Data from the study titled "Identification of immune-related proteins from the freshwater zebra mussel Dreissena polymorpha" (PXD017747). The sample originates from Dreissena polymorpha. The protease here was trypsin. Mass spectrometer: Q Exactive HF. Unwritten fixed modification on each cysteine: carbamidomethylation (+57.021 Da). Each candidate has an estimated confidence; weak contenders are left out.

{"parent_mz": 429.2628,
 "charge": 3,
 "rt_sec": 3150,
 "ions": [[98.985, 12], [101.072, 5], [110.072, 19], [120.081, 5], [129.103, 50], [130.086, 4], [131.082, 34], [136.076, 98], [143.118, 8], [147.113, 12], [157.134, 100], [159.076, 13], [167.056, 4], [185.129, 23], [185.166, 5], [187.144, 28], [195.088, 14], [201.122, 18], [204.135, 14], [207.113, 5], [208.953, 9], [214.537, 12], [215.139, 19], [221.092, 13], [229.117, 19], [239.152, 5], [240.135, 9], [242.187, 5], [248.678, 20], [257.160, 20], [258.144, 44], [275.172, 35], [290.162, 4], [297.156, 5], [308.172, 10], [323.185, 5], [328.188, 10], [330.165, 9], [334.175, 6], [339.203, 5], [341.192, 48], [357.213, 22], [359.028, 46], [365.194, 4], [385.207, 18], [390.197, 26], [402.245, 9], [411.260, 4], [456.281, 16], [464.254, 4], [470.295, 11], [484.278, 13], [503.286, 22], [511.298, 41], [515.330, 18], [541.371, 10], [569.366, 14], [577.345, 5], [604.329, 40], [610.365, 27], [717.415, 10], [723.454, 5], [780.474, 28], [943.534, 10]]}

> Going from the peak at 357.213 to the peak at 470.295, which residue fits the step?
The gap equals 113.082 and corresponds to leucine or isoleucine (L/I), which has a residue mass of 113.084.

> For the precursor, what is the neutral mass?
The calculation (m/z − 1.00728) × 3 returns 1284.767 Da.

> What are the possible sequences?
LKDIVITLDQK (0.99)

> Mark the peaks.
147.113 y1 +K; 275.172 y2 +Q; 390.197 y3 +D; 503.286 y4 +L; 604.329 y5 +T; 717.415 y6 +I; 242.187 b2 +LK; 357.213 b3 +D; 470.295 b4 +I; 569.366 b5 +V; 129.103 y1-H2O; 130.086 y1-NH3; 257.160 y2-H2O; 258.144 y2-NH3; 456.281 y8-H2O++; 339.203 b3-H2O; 541.371 a5; 328.188 int DIV; 330.165 int TLD; 101.072 imm. Q

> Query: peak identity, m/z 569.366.
The peak at m/z 569.366 is assigned to b5, which represents the first 5 residues (LKDIV), charge 1+.

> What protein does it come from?
VWFD domain-containing protein (DPMN_105036, A0A9D4H8U5), residues 1648 to 1658.